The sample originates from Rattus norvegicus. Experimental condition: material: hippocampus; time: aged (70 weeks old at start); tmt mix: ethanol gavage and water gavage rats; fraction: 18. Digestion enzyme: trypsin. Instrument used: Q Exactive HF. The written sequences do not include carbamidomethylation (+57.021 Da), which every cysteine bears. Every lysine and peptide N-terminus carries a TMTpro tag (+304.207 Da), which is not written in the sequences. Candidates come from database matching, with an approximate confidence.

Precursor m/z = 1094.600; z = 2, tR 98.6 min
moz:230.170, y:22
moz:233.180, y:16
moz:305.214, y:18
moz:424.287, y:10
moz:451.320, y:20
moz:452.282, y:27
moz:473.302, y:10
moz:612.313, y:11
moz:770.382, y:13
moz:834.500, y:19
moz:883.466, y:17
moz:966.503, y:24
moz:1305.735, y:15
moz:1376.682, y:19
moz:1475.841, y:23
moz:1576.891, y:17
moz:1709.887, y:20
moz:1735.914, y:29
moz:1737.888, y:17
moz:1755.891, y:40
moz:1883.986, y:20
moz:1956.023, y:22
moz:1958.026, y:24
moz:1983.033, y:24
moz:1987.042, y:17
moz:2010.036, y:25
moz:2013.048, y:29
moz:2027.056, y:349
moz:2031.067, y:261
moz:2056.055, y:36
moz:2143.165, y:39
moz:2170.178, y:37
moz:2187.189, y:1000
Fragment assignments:
305.214	tag ion
424.287	a1
451.320	y1
452.282	b1
612.313	b2
770.382	b4
883.466	b5
966.503	b6-H2O
1305.735	y8
1376.682	b9
1475.841	y10
1576.891	y11
1709.887	a12
1737.888	b12
Proposed peptides: {"FCTGLTQIETLFK + a sodium ion in place of a proton (+21.982 Da) (site open)": "weak"}
Precursor neutral mass: 2187.185 Da